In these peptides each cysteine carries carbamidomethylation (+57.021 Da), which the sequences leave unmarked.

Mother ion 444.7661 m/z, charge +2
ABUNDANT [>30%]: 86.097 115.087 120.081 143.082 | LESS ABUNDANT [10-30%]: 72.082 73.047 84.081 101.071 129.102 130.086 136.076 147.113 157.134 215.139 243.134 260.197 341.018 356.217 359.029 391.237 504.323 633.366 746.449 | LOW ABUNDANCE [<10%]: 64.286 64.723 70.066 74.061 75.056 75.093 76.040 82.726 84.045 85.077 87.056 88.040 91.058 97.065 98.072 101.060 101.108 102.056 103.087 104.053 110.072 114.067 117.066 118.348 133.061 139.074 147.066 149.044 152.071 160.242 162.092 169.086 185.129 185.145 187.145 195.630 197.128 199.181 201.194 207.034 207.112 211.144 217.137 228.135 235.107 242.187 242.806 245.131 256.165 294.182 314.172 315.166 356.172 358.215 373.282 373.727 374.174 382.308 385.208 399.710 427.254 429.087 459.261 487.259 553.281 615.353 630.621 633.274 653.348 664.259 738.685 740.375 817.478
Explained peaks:
147.11 → y1 +K
260.20 → y2 +L
391.24 → y3 +M
504.32 → y4 +I
633.37 → y5 +E
746.45 → y6 +L
373.73 → y6(2+)
817.48 → y7 +A
143.08 → b2 +AA
256.17 → b3 +L
385.21 → b4 +E
129.10 → y1-18
130.09 → y1-17
242.19 → y2-18
615.35 → y5-18
115.09 → a2
157.13 → AL-28 internal
185.13 → AL internal
215.14 → LE-28 internal
217.14 → IM-28 internal
243.13 → LE internal
245.13 → IM internal
314.17 → ALE internal
356.22 → LEI internal
358.22 → IML internal
374.17 → EIM internal
427.25 → ALEI internal
487.26 → LEIM internal
84.05 → immonium E-18
84.08 → immonium K-17
86.10 → immonium L/I
101.11 → immonium K
102.06 → immonium E
104.05 → immonium M
Shortlist:
- AALEIMLK [99%]
Chemical formula: C40H73N9O11S
Theoretical neutral mass: 887.5150 Da
Taxon: Anaerostipes caccae
Order not shown by the fragments: none

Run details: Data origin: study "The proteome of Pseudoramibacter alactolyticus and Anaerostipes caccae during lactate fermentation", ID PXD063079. The study covers Anaerostipes caccae and Pseudoramibacter alactolyticus. Experimental condition: material: cells; time: mid-exponential phase. The peptides come from proteins digested with trypsin. The instrument was Q Exactive, and the fragmentation method was HCD.